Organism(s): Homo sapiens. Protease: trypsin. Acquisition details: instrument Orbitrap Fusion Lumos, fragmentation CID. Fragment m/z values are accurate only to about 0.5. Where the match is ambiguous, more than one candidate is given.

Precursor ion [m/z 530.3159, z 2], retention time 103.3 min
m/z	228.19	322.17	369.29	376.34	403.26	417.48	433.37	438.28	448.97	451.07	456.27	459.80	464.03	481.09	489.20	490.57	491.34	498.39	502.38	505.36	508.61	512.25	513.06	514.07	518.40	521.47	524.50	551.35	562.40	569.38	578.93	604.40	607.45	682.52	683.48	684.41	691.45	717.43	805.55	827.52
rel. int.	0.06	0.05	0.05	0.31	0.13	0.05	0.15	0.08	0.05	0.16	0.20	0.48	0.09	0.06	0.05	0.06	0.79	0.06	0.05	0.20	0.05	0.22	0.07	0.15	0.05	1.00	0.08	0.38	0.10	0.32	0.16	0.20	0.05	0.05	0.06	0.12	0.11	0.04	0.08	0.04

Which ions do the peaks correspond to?
376.34 [y1], 491.34 [y2], 604.40 [y3], 691.45 [y4], 805.55 [y5], 403.26 [y5 2+], 459.80 [y6 2+], 369.29 [b3], 456.27 [b4], 569.38 [b5], 684.41 [b6], 438.28 [b4-H2O], 551.35 [b5-H2O], 521.47 [precursor-H2O 2+]

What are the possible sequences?
[Acetyl]-VLNSLDK[TMT6plex] (confident)

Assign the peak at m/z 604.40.
That's y3 at m/z 604.40, in other words the last 3 residues (LDK), charge 1+.

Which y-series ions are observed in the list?
y1, y2, y3, y4, y5 and y6.

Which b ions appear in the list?
b3, b4, b5 and b6.

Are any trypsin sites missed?
It has none.